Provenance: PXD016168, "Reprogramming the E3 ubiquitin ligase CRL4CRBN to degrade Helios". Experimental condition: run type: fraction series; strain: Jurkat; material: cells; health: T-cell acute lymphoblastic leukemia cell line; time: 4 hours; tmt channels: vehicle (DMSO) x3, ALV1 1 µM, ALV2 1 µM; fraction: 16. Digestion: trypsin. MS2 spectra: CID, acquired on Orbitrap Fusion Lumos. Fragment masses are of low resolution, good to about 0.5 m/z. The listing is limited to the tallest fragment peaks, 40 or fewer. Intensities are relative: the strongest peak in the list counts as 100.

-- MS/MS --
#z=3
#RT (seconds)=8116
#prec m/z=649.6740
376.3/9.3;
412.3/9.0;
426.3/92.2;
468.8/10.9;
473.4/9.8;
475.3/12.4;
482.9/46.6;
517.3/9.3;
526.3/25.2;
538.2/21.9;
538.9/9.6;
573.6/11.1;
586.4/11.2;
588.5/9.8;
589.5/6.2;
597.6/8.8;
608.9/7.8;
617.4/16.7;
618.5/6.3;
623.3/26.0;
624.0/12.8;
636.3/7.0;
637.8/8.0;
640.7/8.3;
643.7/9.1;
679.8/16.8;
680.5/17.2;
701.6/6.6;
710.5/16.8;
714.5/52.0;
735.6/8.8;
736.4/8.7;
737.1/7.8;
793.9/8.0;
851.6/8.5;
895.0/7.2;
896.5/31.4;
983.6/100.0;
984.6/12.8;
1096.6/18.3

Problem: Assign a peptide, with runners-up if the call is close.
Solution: (+229.16)-EGGIQHISWSYVWR, probability 99%

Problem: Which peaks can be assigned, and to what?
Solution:
412.3	y9^3+
426.3	b6^2+
473.4	b3
482.9	b7^2+
526.3	b8^2+
586.4	b4
617.4	y9^2+
623.3	y4
643.7	p-H2O^3+
710.5	y5
714.5	b5
735.6	b11-H2O^2+
793.9	b12^2+
851.6	b6
896.5	y6
983.6	y7
984.6	y7 13C
1096.6	y8

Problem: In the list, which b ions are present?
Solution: b3, b4, b5, b6, b7, b8 and b12.

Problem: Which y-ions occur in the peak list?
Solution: y4, y5, y6, y7, y8 and y9.

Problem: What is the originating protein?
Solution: U11/U12 small nuclear ribonucleoprotein 25 kDa protein (SNRNP25, Q9BV90), residues 81 to 94.